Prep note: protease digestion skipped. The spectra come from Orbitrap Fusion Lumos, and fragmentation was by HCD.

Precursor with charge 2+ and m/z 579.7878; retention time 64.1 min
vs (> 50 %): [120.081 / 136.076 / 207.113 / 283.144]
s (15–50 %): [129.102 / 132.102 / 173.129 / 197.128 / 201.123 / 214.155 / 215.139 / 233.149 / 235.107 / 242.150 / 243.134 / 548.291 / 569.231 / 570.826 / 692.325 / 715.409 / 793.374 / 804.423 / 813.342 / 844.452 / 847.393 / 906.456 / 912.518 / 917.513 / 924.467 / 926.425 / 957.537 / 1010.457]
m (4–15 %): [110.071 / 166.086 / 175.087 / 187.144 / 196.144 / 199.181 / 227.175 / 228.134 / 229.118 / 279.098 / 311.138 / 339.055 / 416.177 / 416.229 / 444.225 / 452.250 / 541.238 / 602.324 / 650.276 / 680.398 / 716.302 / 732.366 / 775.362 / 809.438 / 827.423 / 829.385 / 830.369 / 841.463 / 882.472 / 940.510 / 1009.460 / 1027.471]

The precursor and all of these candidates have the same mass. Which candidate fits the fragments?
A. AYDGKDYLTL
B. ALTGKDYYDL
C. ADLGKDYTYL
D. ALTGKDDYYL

A, i.e. AYDGKDYLTL. A count of matched b and y ions gives 9 for A, 2 for B, 2 for C and 2 for D.

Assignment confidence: 99%
Identified fragments: {"136.08": "imm Y", "207.11": "a2+", "233.15": "y2+", "924.47": "y8+", "926.43": "b8+", "132.10": "y1+", "813.34": "b7+", "235.11": "b2+", "215.14": "y2-H2O+", "906.46": "y8-H2O+", "1027.47": "b9+", "809.44": "y7+", "650.28": "b6+", "416.18": "int(DGKD)", "1009.46": "b9-H2O+"}